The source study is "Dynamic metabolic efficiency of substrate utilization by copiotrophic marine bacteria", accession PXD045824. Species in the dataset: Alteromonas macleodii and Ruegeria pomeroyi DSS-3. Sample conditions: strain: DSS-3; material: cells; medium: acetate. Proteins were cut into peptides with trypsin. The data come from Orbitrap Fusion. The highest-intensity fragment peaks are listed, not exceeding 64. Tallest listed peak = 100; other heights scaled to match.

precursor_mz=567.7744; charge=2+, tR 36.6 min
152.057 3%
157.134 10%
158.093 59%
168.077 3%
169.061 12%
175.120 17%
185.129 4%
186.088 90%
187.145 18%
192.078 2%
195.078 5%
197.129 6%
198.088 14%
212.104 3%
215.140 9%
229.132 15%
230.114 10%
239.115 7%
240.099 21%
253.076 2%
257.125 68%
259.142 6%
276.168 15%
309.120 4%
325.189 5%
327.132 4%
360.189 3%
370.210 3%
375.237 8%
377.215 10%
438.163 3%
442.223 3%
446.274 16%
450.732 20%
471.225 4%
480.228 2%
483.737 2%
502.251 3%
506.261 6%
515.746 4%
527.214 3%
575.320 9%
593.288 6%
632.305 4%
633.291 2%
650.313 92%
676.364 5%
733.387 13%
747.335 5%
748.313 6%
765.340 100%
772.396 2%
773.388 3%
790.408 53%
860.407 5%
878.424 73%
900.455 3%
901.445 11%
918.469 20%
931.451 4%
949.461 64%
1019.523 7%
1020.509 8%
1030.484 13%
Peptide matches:
1) NAALDGSETTR | 0.99
Modifications: none
Chemical formula: C44H75N15O20
Calculated mass: 1133.5313 Da
Bonds covered: 9 of 10
From protein: Mechanosensitive ion channel family protein (SPO1922, Q5LS48)
Residues: 385-395
Organism: Ruegeria pomeroyi
Neutral mass: 1133.534 Da
Order not shown by the fragments: N1-A2
Ion assignments: 765.340 y7, 650.313 y6, 186.088 b2, 878.424 y8, 257.125 b3, 949.461 y9, 158.093 a2, 240.099 b3-NH3, 175.120 y1, 276.168 y2, 229.132 a3, 169.061 b2-NH3, 157.134 int(AL-CO), 377.215 y3, 239.115 b3-H2O, 259.142 y2-NH3, 748.313 y7-NH3, 593.288 y5, 506.261 y4, 747.335 y7-H2O, 860.407 y8-H2O, 185.129 int(AL), 931.451 y9-H2O, 632.305 y6-H2O, 360.189 y3-NH3, 370.210 b4, 168.077 b2-H2O, 633.291 y6-NH3
Probable co-eluting peptide: ITQGGTEAVTR [z=2] - 215.140 b2, 375.237 y3, 446.274 y4, 575.320 y5, 676.364 y6, 733.387 y7, 790.408 y8, 918.469 y9